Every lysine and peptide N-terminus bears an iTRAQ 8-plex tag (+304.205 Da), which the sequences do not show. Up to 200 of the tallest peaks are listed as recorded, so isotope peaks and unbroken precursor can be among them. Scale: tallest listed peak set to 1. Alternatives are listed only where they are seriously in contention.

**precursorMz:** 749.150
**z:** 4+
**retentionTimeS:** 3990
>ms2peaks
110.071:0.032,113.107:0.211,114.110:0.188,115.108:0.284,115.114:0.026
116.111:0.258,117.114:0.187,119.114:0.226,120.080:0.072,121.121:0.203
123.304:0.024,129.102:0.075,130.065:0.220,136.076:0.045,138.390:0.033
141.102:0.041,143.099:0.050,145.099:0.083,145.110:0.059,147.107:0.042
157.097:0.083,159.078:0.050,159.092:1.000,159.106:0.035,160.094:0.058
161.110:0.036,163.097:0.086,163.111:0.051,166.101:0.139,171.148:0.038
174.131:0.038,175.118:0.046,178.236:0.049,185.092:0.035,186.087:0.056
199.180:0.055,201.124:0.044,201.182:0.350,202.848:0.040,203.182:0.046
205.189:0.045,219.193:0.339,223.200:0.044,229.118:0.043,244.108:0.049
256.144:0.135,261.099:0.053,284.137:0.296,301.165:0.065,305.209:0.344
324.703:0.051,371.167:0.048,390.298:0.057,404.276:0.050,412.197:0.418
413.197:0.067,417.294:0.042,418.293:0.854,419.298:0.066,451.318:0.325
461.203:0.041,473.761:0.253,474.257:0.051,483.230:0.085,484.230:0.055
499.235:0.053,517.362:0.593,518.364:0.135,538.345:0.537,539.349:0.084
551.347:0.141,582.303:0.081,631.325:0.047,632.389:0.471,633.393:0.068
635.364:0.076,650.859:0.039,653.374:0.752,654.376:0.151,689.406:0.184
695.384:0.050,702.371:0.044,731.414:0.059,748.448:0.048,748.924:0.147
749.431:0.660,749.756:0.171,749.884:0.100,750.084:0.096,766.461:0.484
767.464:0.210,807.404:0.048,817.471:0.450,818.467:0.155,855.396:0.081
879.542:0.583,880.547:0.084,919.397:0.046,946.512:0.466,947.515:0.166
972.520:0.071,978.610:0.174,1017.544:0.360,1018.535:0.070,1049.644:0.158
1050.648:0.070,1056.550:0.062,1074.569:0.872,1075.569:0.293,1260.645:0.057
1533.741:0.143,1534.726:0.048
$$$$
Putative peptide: IVDGQEAGWGESPWQAVLLDSK (confidence 99%)
PTMs: only the fixed ones
Bonds covered: 17 of 21
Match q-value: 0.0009
Source protein: Vitamin K-dependent protein C (PROC, P00745)
Position in protein: 211-232
Neutral mass: 2992.571 Da
Fragment assignments: reporter ion (113.107) | reporter ion (114.110) | reporter ion (115.108) | reporter ion (115.114) | reporter ion (116.111) | reporter ion (117.114) | reporter ion (119.114) | reporter ion (121.121) | int(SP-CO) (157.097) | imm W (159.092) | imm W+i (160.094) | int(SP) (185.092) | int(GQ) (186.087) | int(LD-CO) (201.124) | int(LD) (229.118) | int(GW) (244.108) | int(PW-CO) (256.144) | int(PW) (284.137) | whole tag (305.209) | int(SPW) (371.167) | a1 (390.298) | int(PWQ) (412.197) | int(PWQ)+i (413.197) | b1 (418.293) | b1+i (419.298) | y1 (451.318) | int(PWQA) (483.230) | int(PWQA)+i (484.230) | b2 (517.362) | b2+i (518.364) | y2 (538.345) | y2+i (539.349) | int(PWQAV) (582.303) | b3 (632.389) | b3+i (633.393) | y3-H2O (635.364) | y3 (653.374) | y3+i (654.376) | b4 (689.406) | int(PWQAVL) (695.384) | y4-H2O (748.448) | y4 (766.461) | y4+i (767.464) | b5 (817.471) | b5+i (818.467) | y5 (879.542) | y5+i (880.547) | b6 (946.512) | b6+i (947.515) | y6 (978.610) | b7 (1017.544) | y7 (1049.644) | y7+i (1050.648) | b8-H2O (1056.550) | b8 (1074.569) | b8+i (1075.569) | b9 (1260.645) | b12 (1533.741)

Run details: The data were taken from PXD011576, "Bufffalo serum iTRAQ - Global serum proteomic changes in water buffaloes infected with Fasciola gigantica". The sample under study is from Bos taurus. Conditions of this sample: material: serum; extract: abundant protein depletion (ProteoMiner), tryptic peptides. Enzyme used for proteolysis: trypsin. MS2 spectra: HCD, acquired on LTQ Orbitrap.